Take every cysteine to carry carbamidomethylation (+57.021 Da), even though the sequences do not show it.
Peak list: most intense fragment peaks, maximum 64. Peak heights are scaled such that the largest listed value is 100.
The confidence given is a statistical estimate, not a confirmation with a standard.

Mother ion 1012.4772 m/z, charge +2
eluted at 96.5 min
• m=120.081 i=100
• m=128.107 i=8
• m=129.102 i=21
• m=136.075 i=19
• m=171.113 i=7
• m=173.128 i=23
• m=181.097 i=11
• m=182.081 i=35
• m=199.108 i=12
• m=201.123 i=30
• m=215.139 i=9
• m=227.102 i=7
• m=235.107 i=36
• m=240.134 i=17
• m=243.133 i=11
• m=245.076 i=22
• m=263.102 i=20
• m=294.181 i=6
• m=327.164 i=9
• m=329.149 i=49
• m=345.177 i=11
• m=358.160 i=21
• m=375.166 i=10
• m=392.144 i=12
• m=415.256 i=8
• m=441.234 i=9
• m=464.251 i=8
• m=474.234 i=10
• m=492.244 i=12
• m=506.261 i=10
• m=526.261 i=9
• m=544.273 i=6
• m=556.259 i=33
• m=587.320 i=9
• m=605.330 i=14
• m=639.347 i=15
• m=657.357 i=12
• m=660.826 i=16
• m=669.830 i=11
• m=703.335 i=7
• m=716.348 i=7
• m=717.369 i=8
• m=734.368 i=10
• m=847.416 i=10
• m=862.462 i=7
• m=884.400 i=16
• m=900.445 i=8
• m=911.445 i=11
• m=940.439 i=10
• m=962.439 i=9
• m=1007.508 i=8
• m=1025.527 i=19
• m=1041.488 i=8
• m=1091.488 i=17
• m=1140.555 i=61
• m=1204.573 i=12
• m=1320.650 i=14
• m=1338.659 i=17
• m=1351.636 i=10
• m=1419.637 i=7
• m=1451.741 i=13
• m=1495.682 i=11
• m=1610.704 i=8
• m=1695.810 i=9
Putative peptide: VTGSFIEKYDPTIEDFY (0.99)
Calculated monoisotopic mass: 2022.9462 Da
Precursor error: -3.2 ppm
Share of listed intensity explained: 76%
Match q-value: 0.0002
Source protein: Ras-related protein Rap-2b (RAP2B, P61225)
Position in protein: 24-40
Species: Homo sapiens
Measured neutral mass: 2022.940 Da
Annotation: 120.081 -> immonium F, 136.075 -> immonium Y, 171.113 -> internal PT-CO, 173.128 -> a2, 181.097 -> internal PT-H2O, 182.081 -> y1, 199.108 -> internal PT, 201.123 -> b2, 215.139 -> internal TI, 235.107 -> internal SF, 240.134 -> b3-H2O, 243.133 -> internal IE, 245.076 -> internal ED, 263.102 -> internal DF, 327.164 -> b4-H2O, 329.149 -> y2, 345.177 -> b4, 358.160 -> internal IED, 392.144 -> internal EDF, 441.234 -> internal PTIE, 464.251 -> a5, 474.234 -> b5-H2O, 492.244 -> b5, 556.259 -> internal PTIED, 587.320 -> b6-H2O, 605.330 -> b6, 660.826 -> b12-H2O^2, 669.830 -> b12^2, 717.369 -> b13-H2O^2, 734.368 -> b7, 862.462 -> b8, 884.400 -> y7, 1007.508 -> b9-H2O, 1025.527 -> b9, 1140.555 -> b10, 1320.650 -> b12-H2O, 1338.659 -> b12, 1419.637 -> y11, 1451.741 -> b13, 1695.810 -> b15

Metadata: Material from Homo sapiens was analysed. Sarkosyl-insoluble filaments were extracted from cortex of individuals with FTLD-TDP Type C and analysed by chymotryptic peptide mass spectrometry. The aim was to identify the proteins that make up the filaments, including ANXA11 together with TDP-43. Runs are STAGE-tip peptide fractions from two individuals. Protease for the digest: chymotrypsin. MS2 spectra: HCD, acquired on Q Exactive Plus.